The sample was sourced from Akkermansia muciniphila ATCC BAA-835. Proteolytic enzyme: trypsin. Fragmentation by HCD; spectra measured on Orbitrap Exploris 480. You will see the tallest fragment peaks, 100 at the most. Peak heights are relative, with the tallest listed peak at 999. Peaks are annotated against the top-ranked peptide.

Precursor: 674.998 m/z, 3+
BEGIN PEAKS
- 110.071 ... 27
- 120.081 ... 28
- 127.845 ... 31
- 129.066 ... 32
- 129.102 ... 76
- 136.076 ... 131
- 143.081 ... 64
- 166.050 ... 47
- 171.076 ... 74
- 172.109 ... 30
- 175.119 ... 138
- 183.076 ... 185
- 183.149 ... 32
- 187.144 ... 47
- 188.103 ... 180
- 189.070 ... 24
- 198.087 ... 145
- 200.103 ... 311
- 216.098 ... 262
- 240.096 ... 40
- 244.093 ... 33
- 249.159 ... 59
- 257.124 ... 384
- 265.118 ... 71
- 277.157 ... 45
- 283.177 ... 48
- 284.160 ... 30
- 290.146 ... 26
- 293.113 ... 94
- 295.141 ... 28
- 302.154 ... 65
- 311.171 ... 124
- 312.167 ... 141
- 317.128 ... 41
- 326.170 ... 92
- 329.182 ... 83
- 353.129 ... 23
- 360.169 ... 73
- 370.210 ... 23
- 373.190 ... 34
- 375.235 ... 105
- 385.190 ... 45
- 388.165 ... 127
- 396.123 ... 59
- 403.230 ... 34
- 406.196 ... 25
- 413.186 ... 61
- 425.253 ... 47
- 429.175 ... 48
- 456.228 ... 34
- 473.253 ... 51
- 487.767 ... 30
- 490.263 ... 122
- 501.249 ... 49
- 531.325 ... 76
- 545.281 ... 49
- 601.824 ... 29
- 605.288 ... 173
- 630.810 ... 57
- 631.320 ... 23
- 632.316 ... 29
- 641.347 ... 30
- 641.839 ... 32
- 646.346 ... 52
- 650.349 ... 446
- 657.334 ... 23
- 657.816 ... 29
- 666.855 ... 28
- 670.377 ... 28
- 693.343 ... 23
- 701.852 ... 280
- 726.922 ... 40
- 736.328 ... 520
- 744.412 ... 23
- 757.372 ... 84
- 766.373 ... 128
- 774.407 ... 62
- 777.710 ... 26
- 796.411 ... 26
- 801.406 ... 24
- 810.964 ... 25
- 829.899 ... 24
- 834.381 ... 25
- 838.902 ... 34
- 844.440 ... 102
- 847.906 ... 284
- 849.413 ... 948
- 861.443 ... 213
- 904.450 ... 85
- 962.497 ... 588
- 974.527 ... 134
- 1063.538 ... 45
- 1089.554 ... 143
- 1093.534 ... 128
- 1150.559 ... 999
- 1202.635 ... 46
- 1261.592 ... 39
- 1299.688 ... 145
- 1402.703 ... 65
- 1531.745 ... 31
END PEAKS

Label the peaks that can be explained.
175.119 → y1 +R
290.146 → y2 +D
403.230 → y3 +I
531.325 → y4 +K
646.346 → y5 +D
774.407 → y6 +Q
861.443 → y7 +S
974.527 → y8 +L
487.767 → y8++
1089.554 → y9 +D
545.281 → y9++
1202.635 → y10 +L
601.824 → y10++
1299.688 → y11 +P
650.349 → y11++
1402.703 → y12 +C
701.852 → y12++
1531.745 → y13 +E
766.373 → y13++
847.906 → y14++ +Y
904.450 → y15++ +I
216.098 → b2 +NT
329.182 → b3 +I
641.347 → y11-H2O++
641.839 → y11-NH3++
693.343 → y12-NH3++
838.902 → y14-H2O++
198.087 → b2-H2O
311.171 → b3-H2O
188.103 → a2
326.170 → internal PLD
396.123 → internal YEC
406.196 → internal IYE
136.076 → imm(Y)

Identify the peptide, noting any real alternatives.
NTIYECPLDLSQDKIDR
Confidence in the match: firm, 99%

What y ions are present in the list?
y1, y2, y3, y4, y5, y6, y7, y8, y9, y10, y11, y12, y13, y14 and y15.